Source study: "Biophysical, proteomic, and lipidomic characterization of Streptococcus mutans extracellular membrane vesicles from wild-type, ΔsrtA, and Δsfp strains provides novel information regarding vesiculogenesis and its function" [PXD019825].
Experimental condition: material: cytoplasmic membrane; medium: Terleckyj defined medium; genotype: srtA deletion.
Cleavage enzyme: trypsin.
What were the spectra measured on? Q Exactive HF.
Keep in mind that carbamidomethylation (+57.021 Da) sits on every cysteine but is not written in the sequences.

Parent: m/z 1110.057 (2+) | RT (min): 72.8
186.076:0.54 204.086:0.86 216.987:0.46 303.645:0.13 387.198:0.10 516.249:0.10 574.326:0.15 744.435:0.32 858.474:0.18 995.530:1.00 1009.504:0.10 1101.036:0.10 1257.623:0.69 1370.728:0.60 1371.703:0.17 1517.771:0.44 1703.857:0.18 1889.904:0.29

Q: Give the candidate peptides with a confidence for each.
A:
1. NSKGEWFLFDHNGIAVTGAR: 99%

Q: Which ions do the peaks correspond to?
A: 387.198: b(4), 516.249: b(5), 574.326: y(6), 744.435: y(8), 858.474: y(9), 995.530: y(10), 1009.504: y(18)^2, 1101.036: precursor-18^2, 1257.623: y(12), 1370.728: y(13), 1517.771: y(14), 1703.857: y(15), 1889.904: y(17)

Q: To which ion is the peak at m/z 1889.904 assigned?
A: The ion y(17) gives the peak at m/z 1889.904; it corresponds to the last 17 residues (GEWFLFDHNGIAVTGAR), charge 1+.

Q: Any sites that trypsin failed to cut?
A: 1: after K3.

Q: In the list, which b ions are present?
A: b4 and b5.